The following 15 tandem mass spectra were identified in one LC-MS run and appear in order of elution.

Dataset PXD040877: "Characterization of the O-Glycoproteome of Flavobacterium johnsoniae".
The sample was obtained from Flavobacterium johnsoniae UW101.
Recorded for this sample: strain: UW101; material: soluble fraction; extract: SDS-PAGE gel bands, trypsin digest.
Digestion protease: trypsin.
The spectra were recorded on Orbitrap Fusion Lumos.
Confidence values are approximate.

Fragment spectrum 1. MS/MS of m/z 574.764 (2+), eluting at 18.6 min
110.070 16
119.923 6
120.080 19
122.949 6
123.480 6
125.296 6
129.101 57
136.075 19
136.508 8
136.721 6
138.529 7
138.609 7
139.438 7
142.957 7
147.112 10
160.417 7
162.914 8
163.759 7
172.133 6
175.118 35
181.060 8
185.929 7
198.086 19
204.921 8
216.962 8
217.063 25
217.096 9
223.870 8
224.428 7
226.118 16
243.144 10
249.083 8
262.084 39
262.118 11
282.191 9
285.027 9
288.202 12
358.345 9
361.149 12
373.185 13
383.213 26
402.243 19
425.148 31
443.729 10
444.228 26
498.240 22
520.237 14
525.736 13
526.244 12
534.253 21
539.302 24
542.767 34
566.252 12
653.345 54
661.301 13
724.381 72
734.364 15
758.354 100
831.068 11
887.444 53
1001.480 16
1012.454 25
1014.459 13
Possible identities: {"M[Oxidation]NYANHNLR": "almost certain"}
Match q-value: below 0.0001
Assigned peaks: 110.070 imm. H, 136.075 imm. Y, 175.118 y1, 198.086 b2-64, 262.084 b2, 288.202 y2, 361.149 b3-64, 402.243 y3, 425.148 b3, 444.228 y7(2+), 539.302 y4, 542.767 p-64(2+), 566.252 p-17(2+), 653.345 y5, 724.381 y6, 887.444 y7, 1001.480 y8

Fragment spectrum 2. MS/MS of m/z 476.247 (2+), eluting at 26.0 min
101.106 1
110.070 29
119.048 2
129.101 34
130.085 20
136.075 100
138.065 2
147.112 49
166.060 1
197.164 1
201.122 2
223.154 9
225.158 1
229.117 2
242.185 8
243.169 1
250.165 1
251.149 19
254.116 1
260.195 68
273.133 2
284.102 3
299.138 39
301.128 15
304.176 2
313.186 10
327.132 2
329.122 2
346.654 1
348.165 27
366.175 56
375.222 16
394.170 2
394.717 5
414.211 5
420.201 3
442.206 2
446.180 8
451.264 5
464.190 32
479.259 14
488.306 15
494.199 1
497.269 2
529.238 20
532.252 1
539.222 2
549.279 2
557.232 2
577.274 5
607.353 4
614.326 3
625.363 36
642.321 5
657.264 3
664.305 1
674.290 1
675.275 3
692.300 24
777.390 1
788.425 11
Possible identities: {"YYHLDIK": "almost certain"}
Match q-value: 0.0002
Assigned peaks: 101.106 imm. K, 110.070 imm. H, 129.101 y1-18, 130.085 y1-17, 136.075 imm. Y, 147.112 y1, 201.122 internal LD-28, 223.154 internal HL-28, 229.117 internal LD, 242.185 y2-18, 243.169 y2-17, 251.149 internal HL, 260.195 y2, 273.133 internal YH-28, 299.138 a2, 301.128 internal YH, 313.186 y5(2+), 327.132 b2, 346.654 b5(2+), 366.175 internal HLD, 375.222 y3, 394.717 y6(2+), 414.211 internal YHL, 446.180 b3-18, 464.190 b3, 479.259 internal HLDI, 488.306 y4, 529.238 internal YHLD, 549.279 a4, 577.274 b4, 607.353 y5-18, 625.363 y5, 664.305 a5, 674.290 b5-18, 692.300 b5, 788.425 y6

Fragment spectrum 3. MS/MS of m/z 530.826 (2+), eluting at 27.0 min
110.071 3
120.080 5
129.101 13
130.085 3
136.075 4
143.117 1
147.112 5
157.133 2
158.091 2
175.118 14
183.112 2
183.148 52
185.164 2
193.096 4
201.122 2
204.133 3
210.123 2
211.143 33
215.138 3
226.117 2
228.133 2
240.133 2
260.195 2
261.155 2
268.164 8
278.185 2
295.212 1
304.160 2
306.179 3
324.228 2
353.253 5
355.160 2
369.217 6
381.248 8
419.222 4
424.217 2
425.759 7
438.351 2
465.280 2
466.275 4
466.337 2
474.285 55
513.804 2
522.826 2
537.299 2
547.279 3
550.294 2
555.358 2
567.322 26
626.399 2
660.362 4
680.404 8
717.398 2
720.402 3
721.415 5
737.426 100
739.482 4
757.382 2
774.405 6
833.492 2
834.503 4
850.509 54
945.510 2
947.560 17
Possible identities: {"LPIGITYKR": "almost certain"}
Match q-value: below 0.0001
Assigned peaks: 136.075 imm. Y, 158.091 y1-17, 175.118 y1, 183.148 a2, 211.143 b2, 215.138 internal IT, 268.164 internal PIG, 324.228 b3, 353.253 a4, 369.217 y6(2+), 381.248 b4, 425.759 y7(2+), 465.280 y8-18(2+), 466.275 y3, 474.285 y8(2+), 550.294 y4-17, 567.322 y4, 680.404 y5, 720.402 y6-17, 737.426 y6, 850.509 y7, 947.560 y8
Probable co-eluting peptide: DGLNLQGTNK, 2+, precursor 530.27. Ions: 147.112 y1, 261.155 y2, 419.222 y4, 547.279 y5, 660.362 y6, 774.405 y7

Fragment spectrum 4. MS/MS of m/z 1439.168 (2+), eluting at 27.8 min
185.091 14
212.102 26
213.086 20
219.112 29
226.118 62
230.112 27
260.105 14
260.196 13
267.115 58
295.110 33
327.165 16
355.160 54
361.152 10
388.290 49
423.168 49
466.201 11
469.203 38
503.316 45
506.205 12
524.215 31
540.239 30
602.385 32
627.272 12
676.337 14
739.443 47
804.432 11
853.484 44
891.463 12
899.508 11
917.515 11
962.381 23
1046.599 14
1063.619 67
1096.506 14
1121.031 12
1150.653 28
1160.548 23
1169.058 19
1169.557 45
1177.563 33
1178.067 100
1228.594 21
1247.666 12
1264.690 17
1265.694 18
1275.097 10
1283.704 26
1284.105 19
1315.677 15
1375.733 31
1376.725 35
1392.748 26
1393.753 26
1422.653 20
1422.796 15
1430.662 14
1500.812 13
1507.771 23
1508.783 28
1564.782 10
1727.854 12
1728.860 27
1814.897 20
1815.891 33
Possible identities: {"YMQTPQENASGYDQNSPINHVDKLK": "almost certain"}
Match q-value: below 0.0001
Assigned peaks: 185.091 internal SP, 212.102 internal QT-18, 226.118 internal PQ, 230.112 internal QT, 260.105 internal MQ, 260.196 y2, 267.115 a2, 295.110 b2, 327.165 internal QTP, 355.160 internal PQE, 361.152 internal MQT, 388.290 y3, 423.168 b3, 466.201 internal NHVD, 469.203 internal PQEN, 503.316 y4, 506.205 b4-18, 524.215 b4, 540.239 internal PQENA, 602.385 y5, 627.272 internal PQENAS, 676.337 internal PINHVD, 739.443 y6, 853.484 y7, 1046.599 y9-17, 1063.619 y9, 1150.653 y10, 1169.058 y21-17(2+), 1169.557 y21-17(2+) 13C, 1177.563 y21(2+), 1247.666 y11-17, 1264.690 y11, 1265.694 y11 13C, 1375.733 y12-17, 1376.725 y12-17 13C, 1392.748 y12, 1393.753 y12 13C, 1430.662 p-17(2+), 1507.771 y13, 1508.783 y13 13C, 1727.854 y15, 1814.897 y16, 1815.891 y16 13C

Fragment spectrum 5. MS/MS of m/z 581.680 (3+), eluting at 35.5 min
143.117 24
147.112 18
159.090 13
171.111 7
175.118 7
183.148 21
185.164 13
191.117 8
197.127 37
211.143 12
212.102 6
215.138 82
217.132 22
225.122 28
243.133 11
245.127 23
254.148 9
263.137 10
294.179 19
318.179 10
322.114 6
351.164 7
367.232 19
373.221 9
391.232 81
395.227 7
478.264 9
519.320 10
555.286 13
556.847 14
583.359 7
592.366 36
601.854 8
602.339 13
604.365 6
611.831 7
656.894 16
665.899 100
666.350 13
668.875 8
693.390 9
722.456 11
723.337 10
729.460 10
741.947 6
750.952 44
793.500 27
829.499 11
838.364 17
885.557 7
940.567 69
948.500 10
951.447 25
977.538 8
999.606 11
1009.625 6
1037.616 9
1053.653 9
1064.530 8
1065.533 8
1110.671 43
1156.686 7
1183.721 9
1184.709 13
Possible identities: {"ELGLFANIRPIKPFK": "almost certain"}
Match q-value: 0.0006
Assigned peaks: 143.117 internal LG-28, 147.112 y1, 171.111 internal LG, 183.148 internal PI-28, 211.143 internal PI, 215.138 a2, 217.132 internal PF-28, 225.122 b2-18, 243.133 b2, 245.127 internal PF, 294.179 y2, 318.179 internal GLF, 373.221 y3-18, 391.232 y3, 395.227 b4-18, 519.320 y4, 556.847 y9(2+), 583.359 internal PIKPF, 592.366 y10(2+), 665.899 y11(2+), 729.460 y6, 750.952 y13(2+), 885.557 y7, 1183.721 y10

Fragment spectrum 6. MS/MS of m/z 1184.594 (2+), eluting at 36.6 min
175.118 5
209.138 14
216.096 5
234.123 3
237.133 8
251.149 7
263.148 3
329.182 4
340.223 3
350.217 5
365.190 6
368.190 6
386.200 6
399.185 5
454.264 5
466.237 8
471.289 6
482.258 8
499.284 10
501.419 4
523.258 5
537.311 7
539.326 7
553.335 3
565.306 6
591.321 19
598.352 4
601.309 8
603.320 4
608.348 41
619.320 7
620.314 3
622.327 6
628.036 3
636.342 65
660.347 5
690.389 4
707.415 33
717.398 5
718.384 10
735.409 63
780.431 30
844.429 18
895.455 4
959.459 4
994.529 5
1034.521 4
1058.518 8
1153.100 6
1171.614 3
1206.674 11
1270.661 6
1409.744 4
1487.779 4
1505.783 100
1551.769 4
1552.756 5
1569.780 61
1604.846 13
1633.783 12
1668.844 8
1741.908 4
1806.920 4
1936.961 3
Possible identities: {"GITNLHVPSDVIVDASM[Oxidation]PAM[Oxidation]IR": "highly likely"}
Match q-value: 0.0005
Assigned peaks: 175.118 y1, 329.182 internal ITN, 350.217 internal LHV, 365.190 internal NLH, 368.190 b4-18, 386.200 b4, 399.185 internal VPSD, 466.237 internal TNLH, 471.289 a5, 482.258 b5-17, 499.284 b5, 539.326 y5-64, 603.320 y5, 608.348 a6, 619.320 b6-17, 636.342 b6, 707.415 a7, 717.398 b7-18, 718.384 b7-17, 735.409 b7, 844.429 y8-64, 959.459 y9-64, 1034.521 b10, 1058.518 y10-64, 1171.614 y11-64, 1569.780 y15-64, 1633.783 y15, 1668.844 y16-64

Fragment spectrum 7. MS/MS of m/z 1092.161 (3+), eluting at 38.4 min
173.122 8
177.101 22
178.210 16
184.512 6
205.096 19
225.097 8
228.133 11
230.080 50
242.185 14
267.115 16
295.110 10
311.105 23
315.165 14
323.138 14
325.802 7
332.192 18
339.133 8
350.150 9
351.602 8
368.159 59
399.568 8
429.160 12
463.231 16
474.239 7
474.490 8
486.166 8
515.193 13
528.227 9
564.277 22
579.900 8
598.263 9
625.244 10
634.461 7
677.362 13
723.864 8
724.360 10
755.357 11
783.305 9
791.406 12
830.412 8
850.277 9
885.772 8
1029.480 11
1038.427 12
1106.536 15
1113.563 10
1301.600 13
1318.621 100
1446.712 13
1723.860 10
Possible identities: {"GFYM[Oxidation]FSDGTESSNIYLKPDSEVNLTMNAK": "highly likely"}
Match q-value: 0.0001
Assigned peaks: 177.101 a2, 205.096 b2, 228.133 internal NI, 242.185 internal LK, 267.115 internal M[Oxidation]F-28, 295.110 internal M[Oxidation]F, 311.105 internal YM[Oxidation], 315.165 y3-17, 332.192 y3, 350.150 b3-18, 368.159 b3, 429.160 internal PDSE, 463.231 y4, 515.193 b4, 528.227 internal PDSEV, 564.277 y5, 598.263 b5-64, 677.362 y6, 723.864 y13(2+), 724.360 y13(2+) 13C, 791.406 y7, 1106.536 y10, 1301.600 y12-17, 1318.621 y12, 1446.712 y13

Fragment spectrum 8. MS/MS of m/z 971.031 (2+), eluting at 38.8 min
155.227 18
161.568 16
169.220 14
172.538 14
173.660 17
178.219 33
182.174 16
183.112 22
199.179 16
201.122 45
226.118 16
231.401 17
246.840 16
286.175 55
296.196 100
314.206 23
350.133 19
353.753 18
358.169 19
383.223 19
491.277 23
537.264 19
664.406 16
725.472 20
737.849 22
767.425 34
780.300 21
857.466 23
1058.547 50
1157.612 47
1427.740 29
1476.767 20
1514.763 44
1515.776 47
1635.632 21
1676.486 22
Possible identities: {"ISLISGNVVYQYLDKTK": "almost certain"}
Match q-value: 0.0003
Assigned peaks: 183.112 b2-18, 201.122 b2, 296.196 b3-18, 314.206 b3, 358.169 internal SGNV, 491.277 y4, 767.425 y6, 1058.547 y8, 1157.612 y9, 1427.740 y12, 1514.763 y13, 1515.776 y13 13C

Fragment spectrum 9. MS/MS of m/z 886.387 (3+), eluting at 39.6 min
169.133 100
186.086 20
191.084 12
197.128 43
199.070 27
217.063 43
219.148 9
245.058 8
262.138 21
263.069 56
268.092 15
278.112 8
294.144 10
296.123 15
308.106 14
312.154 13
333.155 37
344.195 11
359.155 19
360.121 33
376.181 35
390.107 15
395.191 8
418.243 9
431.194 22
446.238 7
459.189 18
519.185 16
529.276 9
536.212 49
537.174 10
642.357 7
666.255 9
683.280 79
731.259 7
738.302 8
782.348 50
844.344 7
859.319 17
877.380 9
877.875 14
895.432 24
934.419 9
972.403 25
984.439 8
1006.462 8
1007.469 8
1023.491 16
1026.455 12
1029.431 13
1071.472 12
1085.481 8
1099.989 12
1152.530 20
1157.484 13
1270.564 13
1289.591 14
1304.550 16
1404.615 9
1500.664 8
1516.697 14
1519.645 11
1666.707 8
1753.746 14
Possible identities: {"M[Oxidation]DPVFGQLSFDDHEQIVFC[Carbamidomethyl]NDK": "almost certain"}
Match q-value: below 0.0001
Assigned peaks: 169.133 internal PV-28, 186.086 internal GQ, 197.128 internal PV, 199.070 b2-64, 245.058 b2-18, 262.138 y2, 263.069 b2, 296.123 b3-64, 308.106 internal FC[Carbamidomethyl], 312.154 internal DPV, 333.155 internal FGQ, 344.195 internal PVF, 359.155 y3-17, 360.121 b3, 376.181 y3, 390.107 internal C[Carbamidomethyl]ND, 395.191 b4-64, 431.194 a4, 446.238 internal FGQL, 459.189 b4, 519.185 y4-17, 529.276 internal PVFGQ, 536.212 y4, 537.174 internal FC[Carbamidomethyl]ND, 642.357 internal PVFGQL, 666.255 y5-17, 683.280 y5, 782.348 y6, 877.380 y14(2+), 877.875 y14(2+) 13C, 895.432 y7, 1006.462 y8-17, 1007.469 y8-17 13C, 1023.491 y8, 1026.455 y17(2+), 1099.989 y18(2+), 1152.530 y9, 1289.591 y10, 1404.615 y11, 1519.645 y12, 1666.707 y13, 1753.746 y14

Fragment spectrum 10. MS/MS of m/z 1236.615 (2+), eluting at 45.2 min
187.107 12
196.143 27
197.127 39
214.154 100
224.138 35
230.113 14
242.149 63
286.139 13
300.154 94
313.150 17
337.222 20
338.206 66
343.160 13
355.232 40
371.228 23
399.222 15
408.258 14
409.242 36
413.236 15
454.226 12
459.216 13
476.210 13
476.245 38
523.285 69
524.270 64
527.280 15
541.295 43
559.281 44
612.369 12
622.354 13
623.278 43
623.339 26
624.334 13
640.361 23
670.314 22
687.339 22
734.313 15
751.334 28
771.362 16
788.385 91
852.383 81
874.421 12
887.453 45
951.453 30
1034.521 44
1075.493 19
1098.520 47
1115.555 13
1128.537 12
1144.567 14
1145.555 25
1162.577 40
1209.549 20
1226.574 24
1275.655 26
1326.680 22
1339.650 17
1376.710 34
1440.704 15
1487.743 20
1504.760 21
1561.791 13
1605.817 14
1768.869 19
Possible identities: {"QILADVYTQTIQFVTQM[Oxidation]NNTK": "almost certain"}
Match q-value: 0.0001
Assigned peaks: 214.154 a2, 224.138 b2-18, 230.113 internal TQ, 242.149 b2, 286.139 internal ADV, 300.154 internal LAD, 337.222 b3-18, 338.206 b3-17, 355.232 b3, 399.222 internal LADV, 408.258 b4-18, 409.242 b4-17, 413.236 internal ILAD, 459.216 y4-17, 476.245 y4, 523.285 b5-18, 524.270 b5-17, 541.295 b5, 559.281 y5-64, 612.369 a6, 622.354 b6-18, 623.278 y5, 623.339 b6-17, 640.361 b6, 687.339 y6-64, 734.313 y6-17, 751.334 y6, 788.385 y7-64, 852.383 y7, 887.453 b8-17, 951.453 y8, 1034.521 y9-64, 1098.520 y9, 1115.555 b10-18, 1162.577 y10-64, 1209.549 y10-17, 1226.574 y10, 1275.655 y11-64, 1339.650 y11, 1376.710 y12-64, 1440.704 y12, 1504.760 b13-17, 1605.817 y14-64, 1768.869 y15-64

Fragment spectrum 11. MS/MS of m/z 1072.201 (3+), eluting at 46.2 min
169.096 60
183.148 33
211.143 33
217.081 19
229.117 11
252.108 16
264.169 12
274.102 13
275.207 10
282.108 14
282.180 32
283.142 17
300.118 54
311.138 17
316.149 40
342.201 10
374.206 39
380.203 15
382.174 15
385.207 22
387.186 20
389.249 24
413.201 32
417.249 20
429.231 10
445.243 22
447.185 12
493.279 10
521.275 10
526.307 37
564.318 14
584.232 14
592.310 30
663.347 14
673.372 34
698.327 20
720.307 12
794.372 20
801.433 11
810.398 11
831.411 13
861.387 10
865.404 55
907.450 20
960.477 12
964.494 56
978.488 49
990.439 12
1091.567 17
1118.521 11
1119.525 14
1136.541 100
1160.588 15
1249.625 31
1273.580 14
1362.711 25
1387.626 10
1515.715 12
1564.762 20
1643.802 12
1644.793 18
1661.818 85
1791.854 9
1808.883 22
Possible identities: {"APIYFASDLISEVFPSDLIGDYQFHNKK": "almost certain"}
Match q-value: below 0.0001
Assigned peaks: 169.096 b2, 183.148 internal PI-28, 211.143 internal PI, 217.081 internal SE, 229.117 internal DL, 252.108 internal HN, 264.169 b3-18, 274.102 internal ASD, 275.207 y2, 282.108 internal PSD-18, 282.180 b3, 283.142 internal YF-28, 300.118 internal PSD, 311.138 internal YF, 316.149 internal SDL, 342.201 internal DLI, 374.206 internal PIY, 380.203 internal HNK, 382.174 internal YFA, 387.186 internal ASDL, 389.249 y3, 413.201 internal PSDL, 417.249 a4, 429.231 internal SDLI, 445.243 b4, 447.185 internal FPSD, 521.275 internal PIYF, 526.307 y4, 564.318 a5, 592.310 b5, 663.347 b6, 673.372 y5, 801.433 y6, 831.411 y14(2+), 865.404 b8, 960.477 b9-18, 964.494 y7, 978.488 b9, 1091.567 b10, 1118.521 y9-18, 1119.525 y9-17, 1136.541 y9, 1160.588 b11-18, 1249.625 y10, 1362.711 y11, 1564.762 y13, 1643.802 y14-18, 1644.793 y14-17, 1661.818 y14, 1791.854 y15-17, 1808.883 y15

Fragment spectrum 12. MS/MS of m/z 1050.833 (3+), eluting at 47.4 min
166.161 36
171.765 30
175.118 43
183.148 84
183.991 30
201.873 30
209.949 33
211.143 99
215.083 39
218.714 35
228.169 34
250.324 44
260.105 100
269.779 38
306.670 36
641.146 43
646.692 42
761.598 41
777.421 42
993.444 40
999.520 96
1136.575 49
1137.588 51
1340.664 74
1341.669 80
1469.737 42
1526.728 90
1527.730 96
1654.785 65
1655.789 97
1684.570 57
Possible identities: {"GAMLPLMEEFYTIQGEGFHTGTAAYFIR": "highly likely"}
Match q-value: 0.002
Assigned peaks: 175.118 y1, 260.105 b3, 999.520 y9, 1136.575 y10, 1137.588 y10 13C, 1340.664 y12, 1341.669 y12 13C, 1526.728 y14, 1527.730 y14 13C, 1654.785 y15, 1655.789 y15 13C

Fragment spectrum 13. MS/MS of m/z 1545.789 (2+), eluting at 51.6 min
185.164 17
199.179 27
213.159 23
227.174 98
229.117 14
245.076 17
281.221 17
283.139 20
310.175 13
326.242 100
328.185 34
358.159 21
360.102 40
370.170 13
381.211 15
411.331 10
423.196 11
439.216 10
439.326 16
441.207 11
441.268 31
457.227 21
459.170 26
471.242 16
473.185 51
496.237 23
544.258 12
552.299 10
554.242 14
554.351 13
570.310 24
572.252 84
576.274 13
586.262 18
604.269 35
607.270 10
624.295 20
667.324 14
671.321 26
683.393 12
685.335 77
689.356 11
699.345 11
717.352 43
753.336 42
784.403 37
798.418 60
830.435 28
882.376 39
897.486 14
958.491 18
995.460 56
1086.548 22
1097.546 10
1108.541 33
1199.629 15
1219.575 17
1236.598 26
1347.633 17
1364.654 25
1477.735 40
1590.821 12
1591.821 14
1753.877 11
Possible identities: {"LLVIDEDVPGGASAYILQQILEEQDAYK": "almost certain"}
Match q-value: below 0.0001
Assigned peaks: 185.164 internal LV-28, 199.179 a2, 213.159 internal LV, 227.174 b2, 229.117 internal ID, 245.076 internal DE, 283.139 internal PGGA, 310.175 y2, 326.242 b3, 328.185 internal VID, 358.159 internal IDE, 360.102 internal DED, 370.170 internal PGGAS, 381.211 y3, 411.331 a4, 439.326 b4, 441.207 internal PGGASA, 441.268 internal LVID, 457.227 internal VIDE, 459.170 internal DEDV, 473.185 internal IDED, 496.237 y4, 554.351 b5, 607.270 y5-17, 624.295 y5, 683.393 b6, 753.336 y6, 798.418 b7, 882.376 y7, 897.486 b8, 995.460 y8, 1097.546 y20(2+), 1108.541 y9, 1219.575 y10-17, 1236.598 y10, 1347.633 y11-17, 1364.654 y11, 1477.735 y12, 1590.821 y13, 1591.821 y13 13C, 1753.877 y14

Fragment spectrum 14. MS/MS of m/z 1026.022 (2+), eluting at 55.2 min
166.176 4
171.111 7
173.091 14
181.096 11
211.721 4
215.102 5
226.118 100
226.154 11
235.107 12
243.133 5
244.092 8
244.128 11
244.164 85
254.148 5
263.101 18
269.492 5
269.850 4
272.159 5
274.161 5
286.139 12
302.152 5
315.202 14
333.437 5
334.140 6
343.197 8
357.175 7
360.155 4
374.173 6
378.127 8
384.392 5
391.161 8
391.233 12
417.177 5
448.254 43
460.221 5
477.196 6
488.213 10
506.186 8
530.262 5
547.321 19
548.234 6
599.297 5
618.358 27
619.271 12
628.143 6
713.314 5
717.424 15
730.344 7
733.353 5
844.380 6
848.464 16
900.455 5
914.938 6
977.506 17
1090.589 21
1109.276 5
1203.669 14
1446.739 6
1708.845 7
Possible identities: {"ATAVDFDQLLEMVAVGFPK": "almost certain"}
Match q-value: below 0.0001
Assigned peaks: 171.111 internal AV, 173.091 b2, 215.102 internal VD, 226.118 b3-18, 226.154 y2-18, 235.107 internal DF-28, 243.133 internal LE, 244.092 internal DQ, 244.128 b3, 244.164 y2, 254.148 internal TAV-18, 263.101 internal DF, 272.159 internal TAV, 286.139 internal AVD, 302.152 internal MVA, 315.202 a4, 343.197 b4, 357.175 internal DQL, 360.155 internal EMV, 374.173 internal LEM, 378.127 internal DFD, 391.161 internal FDQ, 391.233 y3, 448.254 y4, 477.196 internal VDFD, 506.186 internal DFDQ, 547.321 y5, 618.358 y6, 717.424 y7, 848.464 y8, 977.506 y9, 1090.589 y10, 1203.669 y11, 1446.739 y13, 1708.845 y15

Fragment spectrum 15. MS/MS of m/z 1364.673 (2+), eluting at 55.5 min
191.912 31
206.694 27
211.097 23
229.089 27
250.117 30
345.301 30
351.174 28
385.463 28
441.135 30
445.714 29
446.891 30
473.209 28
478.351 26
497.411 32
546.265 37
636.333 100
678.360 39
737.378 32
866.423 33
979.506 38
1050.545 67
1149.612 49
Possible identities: {"DNNNYPFNNLFLIVAIETPSGFTK": "highly likely"}
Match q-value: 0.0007
Assigned peaks: 441.135 b4-17, 473.209 internal PFNN, 636.333 y6, 737.378 y7, 866.423 y8, 979.506 y9, 1050.545 y10, 1149.612 y11